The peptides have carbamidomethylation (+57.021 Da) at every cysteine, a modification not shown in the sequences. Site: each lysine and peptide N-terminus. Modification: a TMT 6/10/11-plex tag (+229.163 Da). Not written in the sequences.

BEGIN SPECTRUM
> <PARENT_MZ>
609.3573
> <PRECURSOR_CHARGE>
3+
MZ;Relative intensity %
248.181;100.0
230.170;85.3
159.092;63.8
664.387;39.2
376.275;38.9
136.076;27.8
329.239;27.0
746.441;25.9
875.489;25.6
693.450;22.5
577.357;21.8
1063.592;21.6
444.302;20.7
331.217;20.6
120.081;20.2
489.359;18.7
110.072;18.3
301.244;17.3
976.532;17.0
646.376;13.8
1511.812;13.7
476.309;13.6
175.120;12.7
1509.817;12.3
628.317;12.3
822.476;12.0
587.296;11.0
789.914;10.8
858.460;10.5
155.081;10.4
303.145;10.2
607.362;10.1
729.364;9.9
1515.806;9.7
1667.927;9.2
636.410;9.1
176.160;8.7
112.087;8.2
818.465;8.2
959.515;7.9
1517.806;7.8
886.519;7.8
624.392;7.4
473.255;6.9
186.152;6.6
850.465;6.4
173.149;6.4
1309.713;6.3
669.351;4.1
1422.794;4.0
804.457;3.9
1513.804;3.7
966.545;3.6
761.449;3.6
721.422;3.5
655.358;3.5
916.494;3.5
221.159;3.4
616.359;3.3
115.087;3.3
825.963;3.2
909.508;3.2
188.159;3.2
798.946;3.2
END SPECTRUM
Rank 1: TIYRPGSEGFLK [99%]
Mods: only the fixed ones
Elemental formula: C79[13C]8H138N18[15N]2O22
Monoisotopic mass: 1825.0504 Da
Share of listed intensity explained: 35%
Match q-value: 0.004
Protein: Serine/threonine-protein kinase Nek3 (NEK3, P51956)
Taxon: Homo sapiens
Specificity: one end was not made by the enzyme
Stretches of unproven order: G9-F10
Assignments:
* 230.17 = intact tag
* 376.28 = y1
* 136.08 = Y immonium
* 746.44 = b4-NH3
* 693.45 = y4
* 1063.59 = y8
* 444.30 = b2
* 331.22 = b1
* 120.08 = F immonium
* 489.36 = y2
* 822.48 = y5
* 607.36 = b3
* 112.09 = R-NH3 immonium
* 669.35 = b10++
* 966.55 = y7
* 909.51 = y6

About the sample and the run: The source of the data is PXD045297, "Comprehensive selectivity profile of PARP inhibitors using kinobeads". The biological source of the sample is Homo sapiens. Sample conditions: material: lysate mix of HEK293, K-562, HepG2 cells and placenta; method: kinobeads pull-down, TMT labelled. Protease for the digest: trypsin.